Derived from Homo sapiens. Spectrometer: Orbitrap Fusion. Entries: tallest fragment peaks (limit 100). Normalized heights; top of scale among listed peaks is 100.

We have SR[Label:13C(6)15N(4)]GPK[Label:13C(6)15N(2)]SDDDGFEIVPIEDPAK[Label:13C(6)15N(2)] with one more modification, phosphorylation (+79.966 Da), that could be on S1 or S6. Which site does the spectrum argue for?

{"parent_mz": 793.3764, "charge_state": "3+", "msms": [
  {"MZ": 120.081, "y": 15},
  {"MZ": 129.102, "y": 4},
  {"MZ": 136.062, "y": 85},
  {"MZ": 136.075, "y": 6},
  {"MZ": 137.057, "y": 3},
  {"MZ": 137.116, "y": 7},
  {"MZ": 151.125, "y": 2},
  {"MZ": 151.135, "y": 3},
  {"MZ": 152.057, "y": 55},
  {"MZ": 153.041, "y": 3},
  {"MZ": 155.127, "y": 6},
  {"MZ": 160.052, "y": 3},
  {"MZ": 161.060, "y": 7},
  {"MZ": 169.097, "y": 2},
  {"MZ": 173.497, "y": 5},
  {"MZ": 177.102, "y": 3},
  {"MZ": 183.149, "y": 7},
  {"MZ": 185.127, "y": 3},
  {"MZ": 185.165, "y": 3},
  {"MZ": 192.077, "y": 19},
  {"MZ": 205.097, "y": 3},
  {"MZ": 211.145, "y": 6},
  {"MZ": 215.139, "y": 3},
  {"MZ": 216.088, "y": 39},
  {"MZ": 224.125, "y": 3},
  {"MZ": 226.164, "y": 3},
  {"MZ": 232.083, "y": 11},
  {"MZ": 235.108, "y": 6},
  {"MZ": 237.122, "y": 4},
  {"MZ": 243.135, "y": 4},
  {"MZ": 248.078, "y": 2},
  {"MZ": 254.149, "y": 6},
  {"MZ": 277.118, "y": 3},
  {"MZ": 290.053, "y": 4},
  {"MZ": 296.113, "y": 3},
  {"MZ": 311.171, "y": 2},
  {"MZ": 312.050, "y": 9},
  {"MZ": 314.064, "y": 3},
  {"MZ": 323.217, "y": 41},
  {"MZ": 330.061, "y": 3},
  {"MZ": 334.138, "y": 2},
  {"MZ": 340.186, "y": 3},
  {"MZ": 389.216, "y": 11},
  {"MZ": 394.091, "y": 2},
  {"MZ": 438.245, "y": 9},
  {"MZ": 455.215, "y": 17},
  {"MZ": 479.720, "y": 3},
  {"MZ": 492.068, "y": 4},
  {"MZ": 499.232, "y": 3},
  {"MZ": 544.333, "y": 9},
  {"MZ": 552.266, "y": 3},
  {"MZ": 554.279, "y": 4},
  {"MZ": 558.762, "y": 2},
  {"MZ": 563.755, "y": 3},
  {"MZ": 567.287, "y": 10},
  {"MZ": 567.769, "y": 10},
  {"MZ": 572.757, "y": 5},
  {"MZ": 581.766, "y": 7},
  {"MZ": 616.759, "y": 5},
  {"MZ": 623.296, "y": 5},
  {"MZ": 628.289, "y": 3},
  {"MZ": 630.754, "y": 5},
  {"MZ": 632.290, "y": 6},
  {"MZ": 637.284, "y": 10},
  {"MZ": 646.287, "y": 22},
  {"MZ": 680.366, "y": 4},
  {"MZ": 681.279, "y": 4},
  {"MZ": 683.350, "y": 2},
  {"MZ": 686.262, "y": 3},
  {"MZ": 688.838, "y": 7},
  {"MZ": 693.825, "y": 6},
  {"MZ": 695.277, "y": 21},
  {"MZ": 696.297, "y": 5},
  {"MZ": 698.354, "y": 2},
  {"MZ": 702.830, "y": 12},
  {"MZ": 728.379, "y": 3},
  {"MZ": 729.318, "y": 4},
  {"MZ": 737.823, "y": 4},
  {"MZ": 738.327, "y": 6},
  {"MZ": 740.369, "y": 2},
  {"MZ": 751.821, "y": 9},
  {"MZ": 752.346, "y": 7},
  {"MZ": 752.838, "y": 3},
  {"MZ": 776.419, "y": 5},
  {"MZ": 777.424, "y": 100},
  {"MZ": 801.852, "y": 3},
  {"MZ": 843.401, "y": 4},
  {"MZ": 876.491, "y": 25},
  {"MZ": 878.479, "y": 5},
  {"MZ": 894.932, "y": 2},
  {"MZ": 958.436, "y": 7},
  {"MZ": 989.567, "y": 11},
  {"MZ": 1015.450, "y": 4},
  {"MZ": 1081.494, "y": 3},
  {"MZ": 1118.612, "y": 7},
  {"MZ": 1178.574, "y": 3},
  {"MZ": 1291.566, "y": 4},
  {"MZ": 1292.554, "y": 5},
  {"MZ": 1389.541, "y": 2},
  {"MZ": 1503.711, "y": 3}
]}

Assigned site S6: SR[Label:13C(6)15N(4)]GPK[Label:13C(6)15N(2)]S[Phospho]DDDGFEIVPIEDPAK[Label:13C(6)15N(2)]. S6, not S1, is consistent with b2 at 254.149, b3 at 311.171 and b5 at 544.333.

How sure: confident, 99%
Labelled peaks: y1 at 155.127, y2 at 226.164, y3 at 323.217, y4 at 438.245, y5 at 567.287, y6 at 680.366, y7 at 777.424, y7(2+) at 389.216, y8 at 876.491, y10 at 1118.612, b2 at 254.149, b3 at 311.171, b5 at 544.333, b11(2+) at 630.754, b12 at 1389.541, b12(2+) at 695.277, b13(2+) at 751.821, y1-H2O at 137.116, b2-NH3 at 237.122, b7-H3PO4 at 728.379, b8-H3PO4 at 843.401, b9-H3PO4 at 958.436, b9-H3PO4(2+) at 479.720, b10-H3PO4 at 1015.450, b11-H3PO4(2+) at 581.766, b12-H3PO4 at 1291.566, b12-H3PO4(2+) at 646.287, b13-H3PO4(2+) at 702.830, b14-H3PO4 at 1503.711, int(PA) at 169.097, int(GF-CO) at 177.102, int(PI-CO) at 183.149, int(GF) at 205.097, int(PI) at 211.145, int(EI-CO) at 215.139, int(EI) at 243.135, int(FE) at 277.118, int(GFE) at 334.138, int(PIE) at 340.186, int(PIED) at 455.215, int(PIEDP) at 552.266, int(PIEDPA) at 623.296, F immonium at 120.081, b12-H3PO4 isotope at 1292.554